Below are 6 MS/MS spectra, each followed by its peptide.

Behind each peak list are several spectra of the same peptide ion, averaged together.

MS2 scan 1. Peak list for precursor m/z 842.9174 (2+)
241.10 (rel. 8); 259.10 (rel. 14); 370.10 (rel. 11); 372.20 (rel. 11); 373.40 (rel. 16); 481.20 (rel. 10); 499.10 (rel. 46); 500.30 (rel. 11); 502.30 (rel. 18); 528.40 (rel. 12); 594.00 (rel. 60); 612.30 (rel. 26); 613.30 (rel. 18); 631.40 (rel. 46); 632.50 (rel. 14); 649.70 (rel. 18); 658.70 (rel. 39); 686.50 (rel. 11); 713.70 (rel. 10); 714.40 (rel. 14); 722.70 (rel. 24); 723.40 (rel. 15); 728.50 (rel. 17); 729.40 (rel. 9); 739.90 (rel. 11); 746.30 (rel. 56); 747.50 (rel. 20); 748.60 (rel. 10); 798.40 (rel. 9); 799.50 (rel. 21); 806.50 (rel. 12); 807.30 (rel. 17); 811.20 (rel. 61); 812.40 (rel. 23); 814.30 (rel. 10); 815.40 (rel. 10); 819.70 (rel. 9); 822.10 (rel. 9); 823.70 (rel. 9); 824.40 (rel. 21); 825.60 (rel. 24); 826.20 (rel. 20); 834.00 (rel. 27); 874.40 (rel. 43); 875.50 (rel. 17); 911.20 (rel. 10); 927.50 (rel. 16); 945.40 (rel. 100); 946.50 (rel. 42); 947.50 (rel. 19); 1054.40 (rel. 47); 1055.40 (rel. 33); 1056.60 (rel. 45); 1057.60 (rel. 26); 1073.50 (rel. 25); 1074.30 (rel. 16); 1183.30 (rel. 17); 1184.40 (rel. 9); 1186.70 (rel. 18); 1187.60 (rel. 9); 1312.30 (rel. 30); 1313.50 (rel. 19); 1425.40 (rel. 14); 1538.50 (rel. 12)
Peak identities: 945.40 is y8; 811.20 is b7; 594.00 is y10(2+); 746.30 is y6; 1054.40 is b9; 499.10 is b4; 631.40 is y5; 874.40 is y7; 946.50 is y8 13C; 658.70 is y11(2+); 1055.40 is b9 13C; 834.00 is parent-H2O(2+); 612.30 is b5; 1073.50 is y9; 502.30 is y4; 1186.70 is y10; 1183.30 is b10; 875.50 is y7 13C; 1074.30 is y9 13C; 632.50 is y5 13C; 1538.50 is b13; 370.10 is b3; 500.30 is b4 13C; 1187.60 is y10 13C; 1184.40 is b10 13C; 241.10 is b2
Peptide: Q[Gln->pyro-Glu]EEELQAKDEELLK
Probability correct: 0.99
Formula: C72H117N17O29

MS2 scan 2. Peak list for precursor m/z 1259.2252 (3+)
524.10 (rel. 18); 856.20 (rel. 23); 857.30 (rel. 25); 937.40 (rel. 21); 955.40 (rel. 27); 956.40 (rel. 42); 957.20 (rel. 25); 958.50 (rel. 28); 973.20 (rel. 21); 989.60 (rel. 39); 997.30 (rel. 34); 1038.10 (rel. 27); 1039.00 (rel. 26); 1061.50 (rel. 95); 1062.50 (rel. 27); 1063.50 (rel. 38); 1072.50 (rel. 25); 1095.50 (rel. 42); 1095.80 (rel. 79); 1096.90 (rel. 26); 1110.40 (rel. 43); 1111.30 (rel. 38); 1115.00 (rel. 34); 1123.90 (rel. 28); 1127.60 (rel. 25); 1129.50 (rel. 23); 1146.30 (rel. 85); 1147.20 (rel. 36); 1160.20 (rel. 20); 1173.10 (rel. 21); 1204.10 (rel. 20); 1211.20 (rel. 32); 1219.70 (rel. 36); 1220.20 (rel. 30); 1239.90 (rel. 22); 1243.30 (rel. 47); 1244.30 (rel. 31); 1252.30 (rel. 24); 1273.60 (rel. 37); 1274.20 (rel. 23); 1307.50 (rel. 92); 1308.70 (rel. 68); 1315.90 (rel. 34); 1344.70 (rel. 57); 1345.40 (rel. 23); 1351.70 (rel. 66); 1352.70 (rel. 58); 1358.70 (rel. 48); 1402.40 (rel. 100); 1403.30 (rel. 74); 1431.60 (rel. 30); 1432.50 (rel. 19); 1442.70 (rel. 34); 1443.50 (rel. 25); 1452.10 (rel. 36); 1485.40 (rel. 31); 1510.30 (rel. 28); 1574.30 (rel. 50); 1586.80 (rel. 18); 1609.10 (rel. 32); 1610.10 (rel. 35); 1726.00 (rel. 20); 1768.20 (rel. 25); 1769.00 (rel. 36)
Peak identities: 1402.40 is y27(2+); 1061.50 is y10; 1146.30 is y22(2+); 1095.80 is y21(2+); 1351.70 is y26(2+); 1344.70 is y13; 989.60 is y19(2+); 1273.60 is b12; 1452.10 is y28(2+); 1315.90 is y25(2+); 1609.10 is y31(2+); 1431.60 is y14; 955.40 is b9-H2O; 1038.10 is y20-H2O(2+); 1062.50 is y10 13C; 1768.20 is y34(2+); 1127.60 is b11-H2O; 857.30 is b8-NH3; 1252.30 is y24(2+); 1173.10 is b22(2+); 937.40 is y18-NH3(2+) or y18-H2O(2+); 1432.50 is y14 13C; 1586.80 is b15
Peptide: QLSTEAEDVTAQPDTPDSTDKDSPGEPSAESQAM[Oxidation]PK
Probability correct: 0.90
Formula: C153H243N41O68S

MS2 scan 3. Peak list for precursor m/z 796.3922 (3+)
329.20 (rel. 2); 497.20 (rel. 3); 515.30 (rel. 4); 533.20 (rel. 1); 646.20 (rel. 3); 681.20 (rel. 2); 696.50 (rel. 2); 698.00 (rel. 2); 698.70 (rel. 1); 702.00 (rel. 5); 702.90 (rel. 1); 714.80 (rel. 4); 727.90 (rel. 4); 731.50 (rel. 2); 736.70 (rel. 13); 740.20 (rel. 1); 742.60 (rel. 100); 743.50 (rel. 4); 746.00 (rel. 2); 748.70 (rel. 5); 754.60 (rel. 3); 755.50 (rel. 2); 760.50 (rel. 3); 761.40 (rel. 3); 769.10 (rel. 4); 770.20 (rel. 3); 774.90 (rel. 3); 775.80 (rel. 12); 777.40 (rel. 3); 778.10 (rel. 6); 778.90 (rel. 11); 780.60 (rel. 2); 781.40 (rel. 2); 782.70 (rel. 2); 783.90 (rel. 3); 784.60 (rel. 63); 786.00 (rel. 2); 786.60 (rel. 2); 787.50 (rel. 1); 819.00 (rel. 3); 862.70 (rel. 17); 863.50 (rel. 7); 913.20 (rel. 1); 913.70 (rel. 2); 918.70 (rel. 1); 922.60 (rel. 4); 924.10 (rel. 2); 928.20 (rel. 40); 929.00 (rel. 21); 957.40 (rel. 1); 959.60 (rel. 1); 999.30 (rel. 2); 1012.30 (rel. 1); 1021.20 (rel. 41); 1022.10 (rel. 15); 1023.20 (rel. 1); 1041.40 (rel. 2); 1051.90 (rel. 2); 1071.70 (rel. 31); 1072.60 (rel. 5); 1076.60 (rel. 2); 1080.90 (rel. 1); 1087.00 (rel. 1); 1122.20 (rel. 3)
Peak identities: 1021.20 is y17(2+); 928.20 is y16(2+); 1071.70 is y18(2+); 862.70 is y15(2+); 515.30 is b5-H2O; 922.60 is y8; 754.60 is y13(2+); 1122.20 is y19(2+); 819.00 is y14(2+); 646.20 is b6-H2O
Peptide: SGTTWMSEILDMIYQGGKLEK
Probability correct: 0.90
Formula: C105H167N25O34S2

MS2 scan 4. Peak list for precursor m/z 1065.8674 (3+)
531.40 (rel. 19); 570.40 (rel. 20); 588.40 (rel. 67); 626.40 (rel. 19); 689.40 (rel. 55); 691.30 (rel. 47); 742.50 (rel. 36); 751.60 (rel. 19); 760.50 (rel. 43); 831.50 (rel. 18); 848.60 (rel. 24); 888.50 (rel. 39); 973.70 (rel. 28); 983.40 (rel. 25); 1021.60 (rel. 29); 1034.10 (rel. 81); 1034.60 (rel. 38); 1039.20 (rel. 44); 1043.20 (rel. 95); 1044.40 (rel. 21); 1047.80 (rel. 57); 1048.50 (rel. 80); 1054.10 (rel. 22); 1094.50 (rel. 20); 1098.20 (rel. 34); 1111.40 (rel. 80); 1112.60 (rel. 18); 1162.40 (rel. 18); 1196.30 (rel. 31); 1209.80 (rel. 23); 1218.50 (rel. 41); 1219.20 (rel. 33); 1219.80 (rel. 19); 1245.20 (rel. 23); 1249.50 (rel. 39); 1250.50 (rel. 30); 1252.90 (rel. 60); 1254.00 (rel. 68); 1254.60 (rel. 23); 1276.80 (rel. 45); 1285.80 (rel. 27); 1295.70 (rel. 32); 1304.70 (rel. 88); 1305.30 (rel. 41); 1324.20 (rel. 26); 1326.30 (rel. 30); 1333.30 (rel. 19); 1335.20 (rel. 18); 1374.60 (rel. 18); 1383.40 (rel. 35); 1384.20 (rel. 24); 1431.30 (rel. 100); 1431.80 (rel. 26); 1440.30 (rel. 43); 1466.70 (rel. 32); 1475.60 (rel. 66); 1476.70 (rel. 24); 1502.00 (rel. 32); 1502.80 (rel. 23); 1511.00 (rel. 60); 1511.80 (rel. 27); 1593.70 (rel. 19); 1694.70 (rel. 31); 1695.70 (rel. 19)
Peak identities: 1431.30 is b29-H2O(2+); 1043.20 is y22(2+); 1304.70 is b26(2+); 1254.00 is b25(2+); 588.40 is y6; 1475.60 is b30(2+); 689.40 is y7; 760.50 is y8; 1440.30 is b29(2+); 1218.50 is b24(2+); 888.50 is y10; 1295.70 is b26-H2O(2+); 1466.70 is b30-H2O(2+); 1694.70 is b15; 1326.30 is y27-H2O(2+); 1285.80 is y26(2+); 1324.20 is b27-H2O(2+); 983.40 is b9; 1245.20 is b25-H2O(2+); 1209.80 is b24-H2O(2+); 1094.50 is b10-NH3; 570.40 is y6-H2O; 1593.70 is b14; 626.40 is b6; 751.60 is y17(2+); 1333.30 is b27(2+); 1219.80 is y25-H2O(2+); 1695.70 is b15 13C; 531.40 is y5; 1374.60 is b28-H2O(2+); 831.50 is y9; 1335.20 is y27(2+)
Peptide: TAQIIVNNEQPQQETPAAEASSGAATGTIAAR
Probability correct: 0.90
Formula: C132H219N41O51

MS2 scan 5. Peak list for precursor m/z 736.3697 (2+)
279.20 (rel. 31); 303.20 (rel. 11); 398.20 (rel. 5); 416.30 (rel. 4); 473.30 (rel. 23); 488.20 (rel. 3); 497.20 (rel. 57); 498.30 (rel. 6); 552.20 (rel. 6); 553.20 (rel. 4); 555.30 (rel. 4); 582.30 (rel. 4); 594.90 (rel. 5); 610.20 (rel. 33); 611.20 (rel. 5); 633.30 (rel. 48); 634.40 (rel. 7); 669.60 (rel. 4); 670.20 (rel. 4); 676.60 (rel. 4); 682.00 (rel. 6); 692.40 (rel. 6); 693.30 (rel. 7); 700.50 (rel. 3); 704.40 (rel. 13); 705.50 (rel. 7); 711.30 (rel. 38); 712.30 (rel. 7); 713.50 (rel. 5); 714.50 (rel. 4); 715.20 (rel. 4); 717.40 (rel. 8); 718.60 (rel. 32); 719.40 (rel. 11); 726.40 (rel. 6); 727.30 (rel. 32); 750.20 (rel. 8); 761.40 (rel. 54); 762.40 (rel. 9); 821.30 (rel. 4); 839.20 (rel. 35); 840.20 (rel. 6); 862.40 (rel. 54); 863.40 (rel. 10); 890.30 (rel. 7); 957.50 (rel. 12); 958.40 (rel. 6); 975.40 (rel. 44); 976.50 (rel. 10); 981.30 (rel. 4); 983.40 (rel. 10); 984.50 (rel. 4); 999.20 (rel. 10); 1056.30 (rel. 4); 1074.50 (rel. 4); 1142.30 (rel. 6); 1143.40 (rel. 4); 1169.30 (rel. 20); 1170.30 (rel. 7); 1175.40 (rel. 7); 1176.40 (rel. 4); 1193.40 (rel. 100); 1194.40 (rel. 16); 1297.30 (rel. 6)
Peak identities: 497.20 is b5; 862.40 is y8; 761.40 is y7; 633.30 is y5; 975.40 is y9; 711.30 is b7; 839.20 is b9; 610.20 is b6; 727.30 is parent-H2O(2+); 473.30 is y4; 1169.30 is b12; 704.40 is y6; 957.50 is y9-H2O; 303.20 is y2; 999.20 is b10; 863.40 is y8 13C; 976.50 is y9 13C; 762.40 is y7 13C; 750.20 is b8-H2O; 712.30 is b7 13C; 693.30 is b7-H2O; 1170.30 is b12 13C; 634.40 is y5 13C; 705.50 is y6 13C; 498.30 is b5 13C; 840.20 is b9 13C; 594.90 is y11(2+); 611.20 is b6 13C; 582.30 is a6; 821.30 is b9-H2O; 416.30 is y3; 981.30 is b10-H2O; 1056.30 is b11; 1074.50 is y10; 488.20 is y9(2+)
Peptide: Q[Gln->pyro-Glu]TANVLTGAC[Carbamidomethyl]GLQR
Probability correct: 0.99
Formula: C60H102N20O21S

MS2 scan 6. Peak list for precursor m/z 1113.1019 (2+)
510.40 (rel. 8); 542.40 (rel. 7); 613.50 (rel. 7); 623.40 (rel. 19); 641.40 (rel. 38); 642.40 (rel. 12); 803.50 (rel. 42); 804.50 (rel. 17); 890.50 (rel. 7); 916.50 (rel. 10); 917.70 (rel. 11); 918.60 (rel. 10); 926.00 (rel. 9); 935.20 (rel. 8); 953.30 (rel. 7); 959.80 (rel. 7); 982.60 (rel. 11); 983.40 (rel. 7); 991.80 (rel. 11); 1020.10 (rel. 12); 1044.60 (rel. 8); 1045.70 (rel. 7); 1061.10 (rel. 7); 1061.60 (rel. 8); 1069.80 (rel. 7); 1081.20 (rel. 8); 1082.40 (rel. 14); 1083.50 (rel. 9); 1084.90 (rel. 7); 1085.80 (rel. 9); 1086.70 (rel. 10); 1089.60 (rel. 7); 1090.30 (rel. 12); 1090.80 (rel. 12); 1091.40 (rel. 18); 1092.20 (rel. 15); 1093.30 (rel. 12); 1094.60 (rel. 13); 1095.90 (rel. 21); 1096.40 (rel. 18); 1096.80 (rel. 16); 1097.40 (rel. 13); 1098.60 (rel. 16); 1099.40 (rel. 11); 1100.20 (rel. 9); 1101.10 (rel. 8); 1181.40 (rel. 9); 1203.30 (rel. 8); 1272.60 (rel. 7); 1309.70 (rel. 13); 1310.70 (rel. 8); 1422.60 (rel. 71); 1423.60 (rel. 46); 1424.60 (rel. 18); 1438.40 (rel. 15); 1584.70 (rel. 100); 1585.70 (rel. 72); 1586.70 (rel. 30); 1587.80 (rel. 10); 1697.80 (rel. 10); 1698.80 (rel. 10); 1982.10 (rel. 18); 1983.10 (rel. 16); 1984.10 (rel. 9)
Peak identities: 1584.70 is y14; 1585.70 is y14 13C; 1422.60 is b13; 1423.60 is b13 13C; 803.50 is y7; 641.40 is b6; 623.40 is b6-H2O; 1982.10 is y17 or b18; 804.50 is y7 13C; 1309.70 is b12; 1020.10 is y18(2+); 642.40 is b6 13C; 982.60 is y17-H2O(2+) or b18-H2O(2+); 991.80 is y17(2+) or b18(2+); 916.50 is y8; 1310.70 is b12 13C; 935.20 is b17(2+); 510.40 is b5-H2O; 1044.60 is y9; 613.50 is a6; 1069.80 is y19(2+); 1272.60 is y11
Peptide: SVGFHLPSQEVQIPTFTIPK
Probability correct: 0.99
Formula: C104H161N25O29

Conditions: Origin (species): Rattus norvegicus. Fragmentation: CID. Expect fragment mass errors of up to 0.5 m/z.